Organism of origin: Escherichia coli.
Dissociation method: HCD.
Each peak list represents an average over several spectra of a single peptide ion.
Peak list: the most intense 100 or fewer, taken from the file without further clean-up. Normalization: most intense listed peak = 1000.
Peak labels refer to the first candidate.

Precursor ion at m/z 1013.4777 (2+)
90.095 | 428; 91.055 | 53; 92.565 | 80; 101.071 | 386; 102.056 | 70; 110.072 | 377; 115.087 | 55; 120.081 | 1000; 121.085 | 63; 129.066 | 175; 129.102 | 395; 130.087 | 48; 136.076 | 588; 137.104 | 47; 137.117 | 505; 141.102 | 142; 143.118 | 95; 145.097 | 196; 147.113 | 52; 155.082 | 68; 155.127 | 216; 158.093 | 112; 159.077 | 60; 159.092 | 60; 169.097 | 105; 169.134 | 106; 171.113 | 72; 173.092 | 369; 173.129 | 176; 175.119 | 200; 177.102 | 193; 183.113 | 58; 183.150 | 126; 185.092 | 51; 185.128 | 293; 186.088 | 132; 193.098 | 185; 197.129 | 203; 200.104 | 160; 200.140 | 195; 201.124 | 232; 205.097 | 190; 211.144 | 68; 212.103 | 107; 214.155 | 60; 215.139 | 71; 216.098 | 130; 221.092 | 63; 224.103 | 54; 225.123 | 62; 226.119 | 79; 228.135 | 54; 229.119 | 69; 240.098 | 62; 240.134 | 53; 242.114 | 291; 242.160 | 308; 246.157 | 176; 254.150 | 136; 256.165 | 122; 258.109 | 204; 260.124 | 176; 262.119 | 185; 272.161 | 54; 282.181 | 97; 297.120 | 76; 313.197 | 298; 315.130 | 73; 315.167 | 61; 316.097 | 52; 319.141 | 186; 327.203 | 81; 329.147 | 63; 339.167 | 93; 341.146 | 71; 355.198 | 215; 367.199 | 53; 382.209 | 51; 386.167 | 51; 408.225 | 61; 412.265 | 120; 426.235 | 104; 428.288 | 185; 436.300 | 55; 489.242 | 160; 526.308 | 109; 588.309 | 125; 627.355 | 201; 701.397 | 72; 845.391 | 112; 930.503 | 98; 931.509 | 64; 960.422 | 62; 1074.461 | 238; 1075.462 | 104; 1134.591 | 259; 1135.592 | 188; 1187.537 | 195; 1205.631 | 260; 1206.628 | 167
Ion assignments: 175.119 -> y1 +R, 246.157 -> y2 +A, 489.242 -> y4 +NE, 588.309 -> y5 +V, 701.397 -> y6 +I, 930.503 -> y8 +TQ, 1134.591 -> y10 +GF, 1205.631 -> y11 +A, 186.088 -> b2 +NA, 297.120 -> b3-NH3, 158.093 -> a2, 101.071 -> imm Q, 102.056 -> imm E, 120.081 -> imm F, 121.085 -> imm F M+1, 931.509 -> y8 M+1, 1135.592 -> y10 M+1, 1206.628 -> y11 M+1
Call: NAQGM[Oxidation]CSLAGFTQIVNEAR (0.99)
Theoretical neutral mass: 2024.9408 Da
Intensity explained: 23%
Cleavages seen: 9 of 18